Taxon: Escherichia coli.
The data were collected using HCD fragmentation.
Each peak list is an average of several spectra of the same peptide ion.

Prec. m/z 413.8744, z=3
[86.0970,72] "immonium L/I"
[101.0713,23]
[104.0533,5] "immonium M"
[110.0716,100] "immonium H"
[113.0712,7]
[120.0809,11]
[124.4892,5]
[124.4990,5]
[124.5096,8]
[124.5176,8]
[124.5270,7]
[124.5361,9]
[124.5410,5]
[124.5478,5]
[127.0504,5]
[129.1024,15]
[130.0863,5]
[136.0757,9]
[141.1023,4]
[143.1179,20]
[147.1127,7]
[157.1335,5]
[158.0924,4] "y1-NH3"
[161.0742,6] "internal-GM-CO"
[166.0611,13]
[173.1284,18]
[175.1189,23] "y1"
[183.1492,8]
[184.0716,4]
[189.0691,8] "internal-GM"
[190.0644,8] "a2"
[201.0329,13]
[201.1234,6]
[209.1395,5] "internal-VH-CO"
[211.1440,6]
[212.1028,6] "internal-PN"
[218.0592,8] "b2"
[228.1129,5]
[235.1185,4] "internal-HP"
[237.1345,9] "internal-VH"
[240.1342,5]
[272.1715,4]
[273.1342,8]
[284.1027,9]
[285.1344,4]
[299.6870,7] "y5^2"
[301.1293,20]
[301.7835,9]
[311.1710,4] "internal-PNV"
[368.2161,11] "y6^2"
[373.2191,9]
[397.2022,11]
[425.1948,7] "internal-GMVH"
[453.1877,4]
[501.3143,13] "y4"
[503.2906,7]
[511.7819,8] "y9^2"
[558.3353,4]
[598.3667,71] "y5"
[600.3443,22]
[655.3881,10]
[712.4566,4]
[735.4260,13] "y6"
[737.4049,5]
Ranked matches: {"GC[+57.0215]GMVHPNVLR": "near certain"}
Elemental formula: C51H86N18O14S2
Calculated monoisotopic mass: 1238.6012 Da
Explained intensity: 51%
Cleavages seen: 5 of 10
Residues the ladder does not order: G1-C2, G3-V5, N8-L10